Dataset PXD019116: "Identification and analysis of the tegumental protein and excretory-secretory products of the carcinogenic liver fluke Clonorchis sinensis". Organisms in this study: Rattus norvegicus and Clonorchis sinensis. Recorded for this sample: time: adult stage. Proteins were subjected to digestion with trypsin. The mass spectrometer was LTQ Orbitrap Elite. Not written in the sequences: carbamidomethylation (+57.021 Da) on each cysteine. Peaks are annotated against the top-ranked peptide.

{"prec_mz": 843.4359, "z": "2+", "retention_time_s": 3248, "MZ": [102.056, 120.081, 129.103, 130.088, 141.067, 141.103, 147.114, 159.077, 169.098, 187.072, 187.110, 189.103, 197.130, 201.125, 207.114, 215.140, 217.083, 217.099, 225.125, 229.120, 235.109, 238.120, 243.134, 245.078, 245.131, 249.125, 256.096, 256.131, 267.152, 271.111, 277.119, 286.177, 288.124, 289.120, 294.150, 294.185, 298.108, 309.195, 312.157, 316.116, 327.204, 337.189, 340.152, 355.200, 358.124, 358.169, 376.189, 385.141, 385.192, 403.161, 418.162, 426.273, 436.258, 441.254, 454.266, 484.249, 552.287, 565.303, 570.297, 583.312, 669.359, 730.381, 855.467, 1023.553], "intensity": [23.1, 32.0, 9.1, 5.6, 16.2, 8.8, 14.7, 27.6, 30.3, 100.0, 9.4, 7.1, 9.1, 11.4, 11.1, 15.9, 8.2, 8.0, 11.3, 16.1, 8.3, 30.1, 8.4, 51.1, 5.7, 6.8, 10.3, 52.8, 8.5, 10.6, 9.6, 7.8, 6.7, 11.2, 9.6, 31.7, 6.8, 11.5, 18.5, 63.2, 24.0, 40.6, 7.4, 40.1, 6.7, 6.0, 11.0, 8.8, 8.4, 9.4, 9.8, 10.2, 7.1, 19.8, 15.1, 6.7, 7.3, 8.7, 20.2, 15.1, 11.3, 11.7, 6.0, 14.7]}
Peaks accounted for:
147.114  y(1)
294.185  y(2)
441.254  y(3)
570.297  y(4)
669.359  y(5)
855.467  y(7)
1023.553  y(9)
187.072  b(2)
316.116  b(3)
129.103  y(1)-18
130.088  y(1)-17
552.287  y(4)-18
298.108  b(3)-18
159.077  a(2)
288.124  a(3)
238.120  internal PAS-18
256.131  internal PAS
286.177  internal SVV
355.200  internal PASV
376.189  internal VEF
454.266  internal PASVV
583.312  internal PASVVE
102.056  E immonium
120.081  F immonium
Peptide matches:
1. ADELSFPASVVEFFK	very strong
Theoretical neutral mass: 1684.8348 Da
Intensity explained: 53%
Backbone bonds with an ion: 9 of 14
Protein's organism: Clonorchis sinensis
Precursor neutral mass: 1684.857 Da
Residues whose order the peaks leave open: A1-D2, L4-F6, P7-A8, S9-V10